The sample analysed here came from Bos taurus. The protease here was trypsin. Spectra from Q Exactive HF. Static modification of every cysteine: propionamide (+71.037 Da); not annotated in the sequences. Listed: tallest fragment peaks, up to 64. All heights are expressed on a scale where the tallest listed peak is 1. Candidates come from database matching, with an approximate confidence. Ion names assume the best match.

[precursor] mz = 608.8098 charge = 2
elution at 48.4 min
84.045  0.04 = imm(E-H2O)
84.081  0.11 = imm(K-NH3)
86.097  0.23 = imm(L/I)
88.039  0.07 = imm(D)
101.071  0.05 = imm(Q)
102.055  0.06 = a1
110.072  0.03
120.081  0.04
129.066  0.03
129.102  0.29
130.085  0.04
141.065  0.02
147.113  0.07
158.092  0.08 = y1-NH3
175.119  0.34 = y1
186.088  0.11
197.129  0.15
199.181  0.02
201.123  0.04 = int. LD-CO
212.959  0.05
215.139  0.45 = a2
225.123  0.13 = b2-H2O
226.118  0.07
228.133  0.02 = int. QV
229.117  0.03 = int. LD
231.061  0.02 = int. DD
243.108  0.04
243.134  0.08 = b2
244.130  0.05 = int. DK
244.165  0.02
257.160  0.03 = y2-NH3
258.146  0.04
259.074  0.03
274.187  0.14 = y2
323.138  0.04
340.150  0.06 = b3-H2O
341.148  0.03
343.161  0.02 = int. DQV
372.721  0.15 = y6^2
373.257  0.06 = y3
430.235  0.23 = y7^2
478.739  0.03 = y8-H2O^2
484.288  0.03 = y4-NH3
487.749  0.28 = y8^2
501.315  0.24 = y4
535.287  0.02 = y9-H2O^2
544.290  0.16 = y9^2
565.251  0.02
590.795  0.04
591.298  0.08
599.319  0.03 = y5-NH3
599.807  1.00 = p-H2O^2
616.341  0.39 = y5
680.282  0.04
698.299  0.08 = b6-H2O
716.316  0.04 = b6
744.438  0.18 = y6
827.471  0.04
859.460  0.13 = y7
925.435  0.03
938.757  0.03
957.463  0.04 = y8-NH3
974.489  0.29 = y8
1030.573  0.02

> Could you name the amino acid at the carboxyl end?
Arginine, i.e. R.

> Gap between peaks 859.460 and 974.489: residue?
The step is 115.029; aspartate (D) has residue mass 115.027 and matches it.

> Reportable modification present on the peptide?
No modifications to list.

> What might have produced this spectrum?
ELDDKDQVVR
Estimated probability: 0.99
Next best: none found

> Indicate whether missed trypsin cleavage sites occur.
Missed cleavages: 1; C-terminal to K5.

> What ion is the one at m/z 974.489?
mz=974.489; ion=y8; description=the last 8 residues (DDKDQVVR), charge 1+